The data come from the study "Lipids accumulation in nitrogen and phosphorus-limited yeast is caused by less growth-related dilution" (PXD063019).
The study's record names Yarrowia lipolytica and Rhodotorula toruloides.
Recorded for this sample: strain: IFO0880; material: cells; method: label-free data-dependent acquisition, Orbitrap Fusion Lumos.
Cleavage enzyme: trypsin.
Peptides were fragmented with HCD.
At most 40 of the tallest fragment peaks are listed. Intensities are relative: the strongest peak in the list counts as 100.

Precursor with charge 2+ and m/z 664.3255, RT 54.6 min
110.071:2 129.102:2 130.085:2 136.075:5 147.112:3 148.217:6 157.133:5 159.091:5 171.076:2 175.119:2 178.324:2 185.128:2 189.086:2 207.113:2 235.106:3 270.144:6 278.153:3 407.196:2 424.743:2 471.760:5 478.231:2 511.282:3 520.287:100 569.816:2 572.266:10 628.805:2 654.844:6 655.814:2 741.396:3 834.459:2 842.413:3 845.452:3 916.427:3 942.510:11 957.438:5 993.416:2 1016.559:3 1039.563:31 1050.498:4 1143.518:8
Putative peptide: ALWDNHLAEMK
Estimated confidence: 99%
Calculated monoisotopic mass: 1326.6391 Da
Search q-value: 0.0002
Cleavage: one end was not made by the enzyme
Annotated peaks:
* 110.071 = imm. H
* 129.102 = y1-H2O
* 130.085 = y1-NH3
* 147.112 = y1
* 157.133 = a2
* 159.091 = imm. W
* 185.128 = b2
* 278.153 = y2
* 407.196 = y3
* 478.231 = y4
* 572.266 = y9(2+)
* 628.805 = y10(2+)
* 655.814 = prec-NH3(2+)
* 842.413 = y7
* 957.438 = y8
* 1050.498 = b9
* 1143.518 = y9